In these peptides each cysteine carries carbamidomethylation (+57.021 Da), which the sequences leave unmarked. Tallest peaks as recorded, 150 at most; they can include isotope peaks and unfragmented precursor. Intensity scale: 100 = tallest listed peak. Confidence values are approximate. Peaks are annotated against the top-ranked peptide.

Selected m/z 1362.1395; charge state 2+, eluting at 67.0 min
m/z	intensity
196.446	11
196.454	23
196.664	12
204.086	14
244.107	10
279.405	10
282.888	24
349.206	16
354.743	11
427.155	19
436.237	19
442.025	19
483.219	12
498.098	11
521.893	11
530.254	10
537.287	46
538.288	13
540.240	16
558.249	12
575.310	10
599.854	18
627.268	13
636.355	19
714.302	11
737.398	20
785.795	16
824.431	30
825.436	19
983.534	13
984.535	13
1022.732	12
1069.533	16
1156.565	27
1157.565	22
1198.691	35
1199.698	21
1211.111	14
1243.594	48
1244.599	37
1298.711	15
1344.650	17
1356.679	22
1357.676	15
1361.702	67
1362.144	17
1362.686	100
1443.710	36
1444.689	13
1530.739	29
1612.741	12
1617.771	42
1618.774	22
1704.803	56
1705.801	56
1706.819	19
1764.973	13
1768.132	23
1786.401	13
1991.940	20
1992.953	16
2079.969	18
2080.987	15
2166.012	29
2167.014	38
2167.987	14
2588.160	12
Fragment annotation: y3 349.206 | y4 436.237 | y5 537.287 | y6 636.355 | y7 737.398 | y8 824.431 | y11 1069.533 | y12 1156.565 | y13 1243.594 | y14 1356.679 | y15 1443.710 | y16 1530.739 | y17 1617.771 | y18 1704.803 | y21 1991.940 | y23 2166.012 | b7 558.249 | b6-H2O 427.155 | b7-H2O 540.240 | b8-H2O 627.268 | b9-H2O 714.302 | a7 530.254 | y5 M+1 538.288 | y8 M+1 825.436 | y12 M+1 1157.565 | y13 M+1 1244.599 | y14 M+1 1357.676 | y17 M+1 1618.774 | y18 M+1 1705.801 | y21 M+1 1992.953 | y23 M+1 2167.014
Candidate: GEGGGSISSSSLSSSSLSSSSASTVTSTTK (99%)
Modifications: none
Calculated mass: 2722.2628 Da
Matched intensity: 54%
Bond coverage: 16 of 29
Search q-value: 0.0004
Organism: Sparus aurata

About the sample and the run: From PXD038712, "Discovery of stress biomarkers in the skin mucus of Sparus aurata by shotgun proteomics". Sample species: Sparus aurata. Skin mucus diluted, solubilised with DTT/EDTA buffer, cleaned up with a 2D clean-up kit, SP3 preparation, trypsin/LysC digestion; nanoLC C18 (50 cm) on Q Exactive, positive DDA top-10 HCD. The sample: material: skin mucus; treatment: hypoxia. Cleavage enzyme: trypsin. Spectrometer: Q Exactive.